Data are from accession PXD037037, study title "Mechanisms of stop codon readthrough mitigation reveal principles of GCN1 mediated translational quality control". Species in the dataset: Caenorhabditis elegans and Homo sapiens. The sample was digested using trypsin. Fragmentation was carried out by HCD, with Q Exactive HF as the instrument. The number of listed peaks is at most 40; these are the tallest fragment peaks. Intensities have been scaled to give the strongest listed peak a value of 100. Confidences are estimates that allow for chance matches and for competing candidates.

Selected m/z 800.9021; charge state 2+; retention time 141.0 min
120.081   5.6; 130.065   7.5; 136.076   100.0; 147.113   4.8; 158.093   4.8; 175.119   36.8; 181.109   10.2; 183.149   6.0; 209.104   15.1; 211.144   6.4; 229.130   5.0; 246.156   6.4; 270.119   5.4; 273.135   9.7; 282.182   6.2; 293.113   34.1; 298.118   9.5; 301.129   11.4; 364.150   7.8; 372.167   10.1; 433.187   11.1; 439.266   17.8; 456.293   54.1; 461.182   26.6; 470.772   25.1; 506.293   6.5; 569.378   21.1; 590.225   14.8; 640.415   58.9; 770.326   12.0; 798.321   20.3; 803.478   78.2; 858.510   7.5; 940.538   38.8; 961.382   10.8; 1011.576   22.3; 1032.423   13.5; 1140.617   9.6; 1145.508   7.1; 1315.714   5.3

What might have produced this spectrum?
[-17.0265]-QWYEAHYALPLAR - near certain, 99%

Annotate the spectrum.
ion	m/z
imm. Y	136.076
y1-NH3	158.093
y1	175.119
AH-CO internal	181.109
LP-CO internal	183.149
AH internal	209.104
LP internal	211.144
y2-NH3	229.130
y2	246.156
HY-CO internal	273.135
ALP internal	282.182
YE internal	293.113
b2	298.118
HY internal	301.129
YEA internal	364.150
AHY internal	372.167
a3	433.187
y4-NH3	439.266
y4	456.293
b3	461.182
y8 2+	470.772
y9 2+	506.293
y5	569.378
b4	590.225
y6	640.415
a6	770.326
b6	798.321
y7	803.478
y8	940.538
b7	961.382
y9	1011.576
b8	1032.423
y10	1140.617
b9	1145.508

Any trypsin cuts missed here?
Missed cleavages: none.

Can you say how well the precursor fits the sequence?
Since the calculated m/z is 800.8990, the error works out to +3.9 ppm.

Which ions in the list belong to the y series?
y1, y2, y4, y5, y6, y7, y8, y9 and y10.